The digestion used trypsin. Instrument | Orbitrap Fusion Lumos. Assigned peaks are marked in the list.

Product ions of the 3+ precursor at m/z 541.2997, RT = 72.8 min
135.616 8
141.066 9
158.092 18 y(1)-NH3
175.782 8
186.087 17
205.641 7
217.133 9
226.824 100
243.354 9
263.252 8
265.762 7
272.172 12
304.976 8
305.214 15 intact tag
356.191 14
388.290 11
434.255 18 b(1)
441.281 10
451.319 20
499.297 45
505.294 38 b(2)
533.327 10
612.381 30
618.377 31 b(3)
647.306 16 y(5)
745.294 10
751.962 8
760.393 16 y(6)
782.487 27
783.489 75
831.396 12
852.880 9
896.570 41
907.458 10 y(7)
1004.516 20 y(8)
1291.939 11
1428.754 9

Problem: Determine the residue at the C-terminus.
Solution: R = arginine.

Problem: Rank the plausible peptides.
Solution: {"(+304.21)-EAIPFLQQESR": "confident, 99%"}

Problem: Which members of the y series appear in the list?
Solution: y5, y6, y7 and y8.

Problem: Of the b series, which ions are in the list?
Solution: b1, b2 and b3.

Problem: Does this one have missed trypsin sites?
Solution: Missed cleavages: none.